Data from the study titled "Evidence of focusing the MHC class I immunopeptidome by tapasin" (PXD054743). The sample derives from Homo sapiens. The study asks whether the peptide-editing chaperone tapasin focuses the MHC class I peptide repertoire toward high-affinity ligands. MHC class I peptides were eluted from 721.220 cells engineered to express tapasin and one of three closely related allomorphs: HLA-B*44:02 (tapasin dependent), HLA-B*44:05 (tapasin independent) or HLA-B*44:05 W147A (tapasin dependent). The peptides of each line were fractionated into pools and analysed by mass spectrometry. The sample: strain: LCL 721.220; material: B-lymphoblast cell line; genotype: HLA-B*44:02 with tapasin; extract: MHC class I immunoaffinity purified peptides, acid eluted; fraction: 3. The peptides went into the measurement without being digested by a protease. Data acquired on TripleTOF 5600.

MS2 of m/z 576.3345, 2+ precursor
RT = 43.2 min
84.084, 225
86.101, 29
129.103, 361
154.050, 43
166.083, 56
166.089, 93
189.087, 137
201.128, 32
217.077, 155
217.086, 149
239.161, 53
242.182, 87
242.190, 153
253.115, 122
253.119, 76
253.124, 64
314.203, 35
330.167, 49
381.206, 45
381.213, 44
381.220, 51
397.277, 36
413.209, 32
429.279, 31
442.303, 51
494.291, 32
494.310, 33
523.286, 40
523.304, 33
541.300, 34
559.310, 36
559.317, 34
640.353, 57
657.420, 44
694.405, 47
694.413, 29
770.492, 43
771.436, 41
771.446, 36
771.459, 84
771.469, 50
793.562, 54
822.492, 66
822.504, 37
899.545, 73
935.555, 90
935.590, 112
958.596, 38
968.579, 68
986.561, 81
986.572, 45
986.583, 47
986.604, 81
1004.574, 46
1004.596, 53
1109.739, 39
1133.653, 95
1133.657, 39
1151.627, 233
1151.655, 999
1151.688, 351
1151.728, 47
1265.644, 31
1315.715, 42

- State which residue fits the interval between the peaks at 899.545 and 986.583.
  The match is serine (S): gap 87.038, residue mass 87.032.

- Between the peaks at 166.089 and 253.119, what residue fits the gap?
  A gap of 87.030 fits serine (S), residue mass 87.032.

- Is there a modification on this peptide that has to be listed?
  Nope.

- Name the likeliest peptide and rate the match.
  SELKTVLKSF
How sure: confident, 99%

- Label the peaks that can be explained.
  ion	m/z
y1	166.089
a2	189.087
b2	217.086
y2	253.119
b3	330.167
y3	381.213
y4	494.291
b5-H2O	541.300
b5	559.310
y6	694.413
b7	771.459
y7	822.504
b8	899.545
y8	935.590
a9	958.596
b9-H2O	968.579
b9	986.583